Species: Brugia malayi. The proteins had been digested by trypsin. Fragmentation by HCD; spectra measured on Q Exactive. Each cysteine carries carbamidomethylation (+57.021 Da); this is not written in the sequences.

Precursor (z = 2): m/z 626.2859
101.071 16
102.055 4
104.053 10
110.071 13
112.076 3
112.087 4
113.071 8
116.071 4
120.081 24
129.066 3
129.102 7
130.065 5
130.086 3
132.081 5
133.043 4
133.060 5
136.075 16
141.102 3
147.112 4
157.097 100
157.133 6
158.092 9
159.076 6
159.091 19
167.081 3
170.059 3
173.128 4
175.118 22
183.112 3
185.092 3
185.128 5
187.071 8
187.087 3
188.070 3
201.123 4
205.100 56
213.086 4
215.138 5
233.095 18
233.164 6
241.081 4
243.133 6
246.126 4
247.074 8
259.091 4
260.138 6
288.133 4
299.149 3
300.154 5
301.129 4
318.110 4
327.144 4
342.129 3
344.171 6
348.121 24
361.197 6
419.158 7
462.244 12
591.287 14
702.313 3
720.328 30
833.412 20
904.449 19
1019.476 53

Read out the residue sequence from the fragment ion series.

Precursor (2+) at m/z 626.2859: neutral mass 1250.557 Da.

For the y series, read from the C-terminus and start from water plus a proton (19.018):
y1 175.118: +156.100 = R
y2 361.197: +186.079 = W
y3 462.244: +101.047 = T
y4 591.287: +129.043 = E
y5 720.328: +129.041 = E
y6 833.412: +113.084 = L/I
y7 904.449: +71.037 = A
y8 1019.476: +115.027 = D
Delta mass, final y ion to intact peptide (MH+): 232.09 = a gap, perhaps M + T

b ions in order from the N-terminus, measured from a proton (1.007):
b2 233.095: +232.088 = a gap, perhaps M + T
b3 348.121: +115.026 = D
b4 419.158: +71.037 = A

So far the sequence reads (232.088 Da)DALEETWR, with masses in place of the unread parts. Each L may be isoleucine.

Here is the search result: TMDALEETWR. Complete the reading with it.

Gap 232.088 -> TM (232.088)
Its calculated mass is 1250.560 Da, and the precursor gives 1250.557.

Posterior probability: 99%
Interpreted peaks:
205.10,a2
1019.48,y8
720.33,y5
348.12,b3
175.12,y1
833.41,y6
159.09,Imm-W
904.45,y7
233.10,b2
591.29,y4
462.24,y3
104.05,Imm-M
158.09,y1-NH3
247.07,internal MD
187.07,internal DA
419.16,b4
361.20,y2
260.14,internal TW-CO
243.13,internal LE
159.08,internal DA-CO
344.17,y2-NH3
157.13,internal AL-CO
215.14,internal LE-CO
300.15,internal DAL
185.13,internal AL
288.13,internal TW
102.06,Imm-E
318.11,internal MDA
241.08,internal EE-H2O
112.09,Imm-R-NH3
259.09,internal EE
702.31,y5-H2O